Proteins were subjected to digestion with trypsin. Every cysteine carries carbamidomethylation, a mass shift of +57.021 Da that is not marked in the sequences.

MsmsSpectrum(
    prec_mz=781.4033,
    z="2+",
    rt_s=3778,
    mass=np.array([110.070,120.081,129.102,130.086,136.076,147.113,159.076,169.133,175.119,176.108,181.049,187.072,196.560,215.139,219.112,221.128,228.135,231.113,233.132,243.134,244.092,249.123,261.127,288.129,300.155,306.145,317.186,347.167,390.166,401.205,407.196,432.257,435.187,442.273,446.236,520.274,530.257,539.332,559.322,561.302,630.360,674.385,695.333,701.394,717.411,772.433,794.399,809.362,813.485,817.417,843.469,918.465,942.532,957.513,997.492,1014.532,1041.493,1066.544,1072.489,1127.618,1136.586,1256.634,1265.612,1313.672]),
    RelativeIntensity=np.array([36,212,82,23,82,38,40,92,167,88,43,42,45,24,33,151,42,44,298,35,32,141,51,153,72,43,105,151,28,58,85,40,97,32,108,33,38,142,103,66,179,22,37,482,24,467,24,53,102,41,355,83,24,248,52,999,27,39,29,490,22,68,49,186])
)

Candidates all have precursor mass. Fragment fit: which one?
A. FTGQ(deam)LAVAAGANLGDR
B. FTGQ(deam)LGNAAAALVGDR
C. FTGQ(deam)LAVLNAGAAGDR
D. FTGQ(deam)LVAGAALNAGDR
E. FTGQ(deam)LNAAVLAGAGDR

FTGQ(deam)LGNAAAALVGDR (B).

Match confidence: very high, 99%
Annotated peaks: imm F 120.081, internal TG 159.076, y1 175.119, internal GQ(deam) 187.072, internal Q(deam)L-CO 215.139, a2 221.128, b2-H2O 231.113, internal Q(deam)L 243.134, b2 249.123, internal GQ(deam)L 300.155, b3 306.145, y3 347.167, internal TGQ(deam)L 401.205, b4 435.187, y4 446.236, b5-H2O 530.257, y5 559.322, y6 630.360, y7 701.394, y8 772.433, y9 843.469, y10 957.513, y11 1014.532, y12 1127.618, y14 1313.672